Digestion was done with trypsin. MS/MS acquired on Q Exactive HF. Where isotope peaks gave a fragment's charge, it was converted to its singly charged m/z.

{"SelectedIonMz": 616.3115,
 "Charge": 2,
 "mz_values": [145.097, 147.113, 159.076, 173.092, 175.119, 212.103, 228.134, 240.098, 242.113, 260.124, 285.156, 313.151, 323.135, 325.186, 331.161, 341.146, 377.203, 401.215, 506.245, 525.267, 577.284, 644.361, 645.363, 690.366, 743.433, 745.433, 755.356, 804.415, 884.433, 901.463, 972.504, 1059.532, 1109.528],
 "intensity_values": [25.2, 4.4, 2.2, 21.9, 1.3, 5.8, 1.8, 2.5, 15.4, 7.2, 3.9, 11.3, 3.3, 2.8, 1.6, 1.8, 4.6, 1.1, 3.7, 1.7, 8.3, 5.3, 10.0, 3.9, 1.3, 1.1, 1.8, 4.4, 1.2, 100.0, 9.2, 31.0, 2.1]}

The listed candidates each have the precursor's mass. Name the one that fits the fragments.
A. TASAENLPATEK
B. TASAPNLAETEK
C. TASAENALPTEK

B: TASAPNLAETEK. Matched b and y ions stand at 8 for A, 12 for B and 8 for C.

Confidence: 0.99
Fragment assignments: 147.113 y1; 377.203 y3; 506.245 y4; 577.284 y5; 690.366 y6; 804.415 y7; 901.463 y8; 972.504 y9; 1059.532 y10; 173.092 b2; 260.124 b3; 331.161 b4; 884.433 y8-NH3; 242.113 b3-H2O; 313.151 b4-H2O; 145.097 a2; 159.076 AS internal; 212.103 PN internal; 228.134 NL internal; 325.186 PNL internal; 525.267 PNLAE internal